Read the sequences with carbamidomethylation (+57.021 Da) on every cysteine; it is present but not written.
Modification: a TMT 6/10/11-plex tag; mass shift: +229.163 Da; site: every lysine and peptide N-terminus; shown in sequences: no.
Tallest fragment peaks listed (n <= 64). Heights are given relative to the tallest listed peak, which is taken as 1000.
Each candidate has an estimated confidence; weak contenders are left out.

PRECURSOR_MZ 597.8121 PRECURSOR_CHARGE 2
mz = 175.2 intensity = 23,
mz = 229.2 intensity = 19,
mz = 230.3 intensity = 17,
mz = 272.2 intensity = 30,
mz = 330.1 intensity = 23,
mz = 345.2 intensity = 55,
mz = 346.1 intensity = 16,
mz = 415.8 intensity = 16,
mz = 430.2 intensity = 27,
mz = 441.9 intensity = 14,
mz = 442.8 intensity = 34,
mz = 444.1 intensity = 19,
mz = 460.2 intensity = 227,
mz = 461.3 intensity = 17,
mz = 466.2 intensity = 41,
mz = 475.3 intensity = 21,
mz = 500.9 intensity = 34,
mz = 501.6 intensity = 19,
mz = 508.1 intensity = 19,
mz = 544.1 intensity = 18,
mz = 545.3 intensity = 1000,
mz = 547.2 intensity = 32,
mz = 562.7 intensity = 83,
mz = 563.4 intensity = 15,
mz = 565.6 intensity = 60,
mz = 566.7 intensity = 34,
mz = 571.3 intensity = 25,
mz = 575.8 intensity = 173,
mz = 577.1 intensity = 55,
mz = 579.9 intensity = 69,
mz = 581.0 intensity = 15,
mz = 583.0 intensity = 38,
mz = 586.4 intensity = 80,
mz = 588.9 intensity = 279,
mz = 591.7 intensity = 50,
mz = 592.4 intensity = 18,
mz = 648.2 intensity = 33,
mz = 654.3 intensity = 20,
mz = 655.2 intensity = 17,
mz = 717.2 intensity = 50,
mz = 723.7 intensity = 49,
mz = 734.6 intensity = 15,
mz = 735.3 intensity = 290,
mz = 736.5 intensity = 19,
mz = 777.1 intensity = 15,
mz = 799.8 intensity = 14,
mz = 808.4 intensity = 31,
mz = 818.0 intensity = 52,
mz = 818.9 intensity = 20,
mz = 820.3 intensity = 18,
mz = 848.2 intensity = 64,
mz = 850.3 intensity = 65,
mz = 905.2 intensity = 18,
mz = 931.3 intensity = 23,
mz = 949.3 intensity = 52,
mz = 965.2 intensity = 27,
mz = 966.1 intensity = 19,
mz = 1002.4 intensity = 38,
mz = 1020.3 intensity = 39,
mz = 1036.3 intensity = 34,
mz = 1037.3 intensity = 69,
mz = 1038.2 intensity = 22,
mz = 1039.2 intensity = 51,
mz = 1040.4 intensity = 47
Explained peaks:
- 175.2: y1
- 850.3: y8
- 345.2: b1
- 848.2: b6
- 949.3: b7
- 1020.3: b8
- 330.1: y3-NH3
- 931.3: b7-H2O
- 1002.4: b8-H2O
- 460.2: y4 or b2
- 735.3: y7 or b5
- 588.9: parent-H2O++
Potential peptides:
* DDSTSLTAR	confident, 99%
PTMs: only the fixed ones | Calculated mass: 1193.6091 Da | Explained intensity: 30% | Cleavages seen: 4 of 8 | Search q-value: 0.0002 | Neutral mass: 1193.610 Da | Residues the ladder does not order: D2-L6

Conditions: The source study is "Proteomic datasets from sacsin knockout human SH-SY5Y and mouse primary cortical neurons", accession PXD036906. Sampled organism(s): Mus musculus. Digestion enzyme: trypsin. Fragmentation | CID. Fragments were measured at unit resolution, so match them within 0.5 m/z.